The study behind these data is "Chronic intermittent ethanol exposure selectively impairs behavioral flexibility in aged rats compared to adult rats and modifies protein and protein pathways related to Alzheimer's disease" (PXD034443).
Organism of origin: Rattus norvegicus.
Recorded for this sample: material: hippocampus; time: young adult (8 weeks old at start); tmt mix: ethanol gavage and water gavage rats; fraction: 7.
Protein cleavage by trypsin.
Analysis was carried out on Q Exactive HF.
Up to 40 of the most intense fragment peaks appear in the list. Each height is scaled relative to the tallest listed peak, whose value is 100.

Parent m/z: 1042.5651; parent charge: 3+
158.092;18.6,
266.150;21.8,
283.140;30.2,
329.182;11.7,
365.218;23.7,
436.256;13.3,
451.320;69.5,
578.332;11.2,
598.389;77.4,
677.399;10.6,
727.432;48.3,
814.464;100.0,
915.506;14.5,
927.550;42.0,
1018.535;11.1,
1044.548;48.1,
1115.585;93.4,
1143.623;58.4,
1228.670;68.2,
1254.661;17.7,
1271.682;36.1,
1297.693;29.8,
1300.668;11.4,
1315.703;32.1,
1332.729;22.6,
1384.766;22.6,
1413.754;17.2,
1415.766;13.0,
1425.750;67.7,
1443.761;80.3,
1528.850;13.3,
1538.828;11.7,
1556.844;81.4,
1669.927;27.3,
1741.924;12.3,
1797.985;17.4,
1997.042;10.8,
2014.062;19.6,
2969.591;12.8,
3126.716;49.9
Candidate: NAPPAVAAAVTHEAISQLLQTDLSEFK[TMTpro] (prob. 0.90)
Modified residues: a TMTpro tag on K27 | Elemental formula: C133[13C]7H226N34[15N]2O44 | Theoretical neutral mass: 3124.6729 Da | Intensity explained: 46% | Source protein: Protein phosphatase 1F (Ppm1f, Q9WVR7) | Organism: Rattus norvegicus | Precursor neutral mass: 3124.673 Da | Order taken from the database: N1-P3, P4-A14, S16-L18, T21-D22
What each peak is: 158.09: a(2), 266.15: APP internal, 283.14: b(3), 329.18: ISQ internal, 365.22: PPAV internal, 436.26: PPAVA internal, 451.32: y(1), 598.39: y(2), 727.43: y(3), 814.46: y(4), 927.55: y(5), 1143.62: y(7), 1254.66: y(8)-NH3, 1271.68: y(8), 1300.67: b(14), 1384.77: y(9), 1413.75: b(15), 1741.92: b(18)